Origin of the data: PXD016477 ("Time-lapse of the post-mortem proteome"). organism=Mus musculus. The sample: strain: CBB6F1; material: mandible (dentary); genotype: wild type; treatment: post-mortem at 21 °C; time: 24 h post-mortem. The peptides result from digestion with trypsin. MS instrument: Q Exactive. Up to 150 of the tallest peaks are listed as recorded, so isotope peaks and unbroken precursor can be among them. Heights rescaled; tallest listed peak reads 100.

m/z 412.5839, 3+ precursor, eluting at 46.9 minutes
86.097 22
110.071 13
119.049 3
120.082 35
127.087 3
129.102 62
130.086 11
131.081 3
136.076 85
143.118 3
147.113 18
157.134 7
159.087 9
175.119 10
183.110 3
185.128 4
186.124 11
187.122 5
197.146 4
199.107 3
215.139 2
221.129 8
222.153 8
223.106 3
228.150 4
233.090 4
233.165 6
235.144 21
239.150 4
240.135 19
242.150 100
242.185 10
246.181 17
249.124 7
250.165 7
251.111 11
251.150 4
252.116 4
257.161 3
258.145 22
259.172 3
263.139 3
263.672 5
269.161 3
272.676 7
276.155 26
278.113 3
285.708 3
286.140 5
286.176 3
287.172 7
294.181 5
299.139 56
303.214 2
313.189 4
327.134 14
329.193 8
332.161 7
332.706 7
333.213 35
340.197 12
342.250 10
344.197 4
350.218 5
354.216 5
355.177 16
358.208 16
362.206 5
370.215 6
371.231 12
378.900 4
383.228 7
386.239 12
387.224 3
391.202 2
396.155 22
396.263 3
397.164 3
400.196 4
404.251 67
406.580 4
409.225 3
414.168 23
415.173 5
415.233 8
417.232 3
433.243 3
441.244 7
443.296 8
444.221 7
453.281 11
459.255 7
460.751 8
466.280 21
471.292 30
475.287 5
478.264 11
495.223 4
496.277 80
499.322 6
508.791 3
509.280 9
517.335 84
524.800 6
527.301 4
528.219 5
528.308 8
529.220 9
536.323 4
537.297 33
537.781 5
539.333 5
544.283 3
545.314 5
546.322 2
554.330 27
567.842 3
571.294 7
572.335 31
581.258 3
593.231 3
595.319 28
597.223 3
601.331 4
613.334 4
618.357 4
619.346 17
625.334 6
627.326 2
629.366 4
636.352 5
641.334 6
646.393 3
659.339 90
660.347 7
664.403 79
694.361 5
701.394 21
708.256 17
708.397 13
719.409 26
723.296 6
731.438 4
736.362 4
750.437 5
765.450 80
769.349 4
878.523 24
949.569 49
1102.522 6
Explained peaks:
- 147.113: y1
- 276.155: y2
- 404.251: y3
- 517.335: y4
- 259.172: y4++
- 664.403: y5
- 332.706: y5++
- 765.450: y6
- 383.228: y6++
- 878.523: y7
- 949.569: y8
- 475.287: y8++
- 539.333: y9++
- 567.842: y10++
- 378.900: y10+++
- 287.172: b3
- 358.208: b4
- 471.292: b5
- 572.335: b6
- 719.409: b7
- 545.314: b10++
- 129.102: y1-H2O
- 130.086: y1-NH3
- 258.145: y2-H2O
- 386.239: y3-H2O
- 387.224: y3-NH3
- 499.322: y4-H2O
- 250.165: y4-H2O++
- 646.393: y5-H2O
- 466.280: y8-H2O++
- 269.161: b3-H2O
- 340.197: b4-H2O
- 453.281: b5-H2O
- 554.330: b6-H2O
- 701.394: b7-H2O
- 131.081: a2
- 443.296: a5
- 406.580: parent-H2O+++
- 157.134: AL-CO internal
- 185.128: AL internal
- 186.124: GK internal
- 215.139: LT internal
- 221.129: TF-CO internal
- 242.185: IK internal
- 249.124: TF internal
- 257.161: GKA internal
- 286.176: ALT internal
- 344.197: LTF-H2O internal
- 362.206: LTF internal
- 371.231: IKE internal
- 433.243: ALTF internal
- 86.097: imm. L/I
- 120.082: imm. F
Suggested sequence: TGKALTFIKEK (confidence 99%)
Mods: none
Calculated mass: 1234.7285 Da
Explained intensity: 46%
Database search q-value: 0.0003
Species: Mus musculus
Observed mass: 1234.730 Da
Order taken from the database: none